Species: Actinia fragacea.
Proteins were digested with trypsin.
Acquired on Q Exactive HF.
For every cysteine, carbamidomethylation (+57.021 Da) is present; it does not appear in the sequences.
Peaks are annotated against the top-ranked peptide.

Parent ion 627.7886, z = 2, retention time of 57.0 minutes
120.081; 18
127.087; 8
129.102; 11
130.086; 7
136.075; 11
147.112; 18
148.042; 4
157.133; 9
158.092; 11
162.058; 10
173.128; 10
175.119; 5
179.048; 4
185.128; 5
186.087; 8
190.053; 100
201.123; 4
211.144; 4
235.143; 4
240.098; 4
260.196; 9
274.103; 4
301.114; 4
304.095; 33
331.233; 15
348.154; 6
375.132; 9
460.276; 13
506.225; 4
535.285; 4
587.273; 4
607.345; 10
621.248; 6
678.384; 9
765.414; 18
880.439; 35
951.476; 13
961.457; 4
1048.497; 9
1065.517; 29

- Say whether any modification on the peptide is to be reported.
  Yes. To be listed: acetylation on the N-terminus and oxidation on M1.

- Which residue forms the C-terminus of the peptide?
  The residue is lysine (K).

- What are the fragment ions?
  y1 +K (147.112), y2 +L (260.196), y3 +A (331.233), y4 +E (460.276), y5 +F (607.345), y6 +A (678.384), y7 +S (765.414), y8 +D (880.439), y9 +A (951.476), y10 +N (1065.517), b1 +[Acetyl]-M[Oxidation] (190.053), b2 +N (304.095), b3 +A (375.132), y1-H2O (129.102), y1-NH3 (130.086), y10-NH3 (1048.497), b2-CH4SO (240.098), a1 (162.058), int AL-CO (157.133), int NA-CO (158.092), int AL (185.128), int NA (186.087), int ADS (274.103), int NAD (301.114), int AFE (348.154), F immonium (120.081)

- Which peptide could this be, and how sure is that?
  [Acetyl]-M[Oxidation]NADSAFEALK
Posterior probability: 99%
Other possibilities: none

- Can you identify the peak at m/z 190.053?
  m/z 190.053 is identified as b1, representing the first residue (M), charge 1+.

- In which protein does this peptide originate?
  Uncharacterized protein LOC116300908 (LOC116300908, A0A6P8IGD0, Actinia tenebrosa), residues 1 to 11.

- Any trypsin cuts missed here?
  Count: 0.

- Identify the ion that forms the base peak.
  That peak, m/z 190.053, is b1: the first residue (M), charge 1+.